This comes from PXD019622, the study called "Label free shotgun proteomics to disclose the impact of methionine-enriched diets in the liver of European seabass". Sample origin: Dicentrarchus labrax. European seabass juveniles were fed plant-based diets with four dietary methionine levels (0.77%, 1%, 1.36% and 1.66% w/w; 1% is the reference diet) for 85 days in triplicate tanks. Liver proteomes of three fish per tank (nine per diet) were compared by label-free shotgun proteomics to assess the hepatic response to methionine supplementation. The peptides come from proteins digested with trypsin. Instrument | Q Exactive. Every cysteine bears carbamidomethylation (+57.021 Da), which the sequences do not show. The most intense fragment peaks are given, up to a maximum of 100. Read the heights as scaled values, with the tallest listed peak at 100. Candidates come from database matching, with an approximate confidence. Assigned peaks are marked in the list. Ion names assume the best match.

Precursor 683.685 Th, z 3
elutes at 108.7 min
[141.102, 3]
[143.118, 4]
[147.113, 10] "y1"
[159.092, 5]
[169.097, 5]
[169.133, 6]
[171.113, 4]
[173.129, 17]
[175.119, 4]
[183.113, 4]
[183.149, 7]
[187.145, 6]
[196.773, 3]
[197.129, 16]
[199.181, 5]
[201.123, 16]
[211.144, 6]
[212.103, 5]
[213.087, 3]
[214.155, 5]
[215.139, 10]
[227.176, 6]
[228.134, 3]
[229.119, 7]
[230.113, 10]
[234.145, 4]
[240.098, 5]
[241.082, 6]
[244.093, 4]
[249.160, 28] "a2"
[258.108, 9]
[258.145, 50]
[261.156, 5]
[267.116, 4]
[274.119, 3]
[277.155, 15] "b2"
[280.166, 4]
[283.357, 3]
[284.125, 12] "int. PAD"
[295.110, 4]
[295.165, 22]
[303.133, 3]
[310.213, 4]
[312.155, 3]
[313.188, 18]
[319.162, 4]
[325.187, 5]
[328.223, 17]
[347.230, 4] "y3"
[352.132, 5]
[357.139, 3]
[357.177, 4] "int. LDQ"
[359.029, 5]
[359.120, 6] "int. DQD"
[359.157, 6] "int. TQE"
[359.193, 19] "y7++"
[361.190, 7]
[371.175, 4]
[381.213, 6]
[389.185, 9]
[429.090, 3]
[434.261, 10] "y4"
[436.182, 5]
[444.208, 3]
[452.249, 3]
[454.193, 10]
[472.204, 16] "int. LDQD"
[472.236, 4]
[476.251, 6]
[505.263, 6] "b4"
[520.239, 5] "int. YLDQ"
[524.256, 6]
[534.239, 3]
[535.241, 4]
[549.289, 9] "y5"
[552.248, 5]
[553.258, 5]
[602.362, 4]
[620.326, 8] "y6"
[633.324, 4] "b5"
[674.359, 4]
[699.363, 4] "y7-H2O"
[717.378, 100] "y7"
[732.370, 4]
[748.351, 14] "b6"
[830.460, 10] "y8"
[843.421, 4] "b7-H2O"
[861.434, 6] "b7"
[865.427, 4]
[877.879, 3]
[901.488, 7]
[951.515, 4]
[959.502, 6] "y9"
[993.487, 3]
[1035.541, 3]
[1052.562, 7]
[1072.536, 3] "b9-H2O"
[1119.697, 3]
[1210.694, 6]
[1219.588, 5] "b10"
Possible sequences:
1) LYLDQDLTQELPADSTVK [high, 99%]
Molecular formula: C90H145N21O33 | Calculated monoisotopic mass: 2048.0314 Da | Share of listed intensity explained: 39%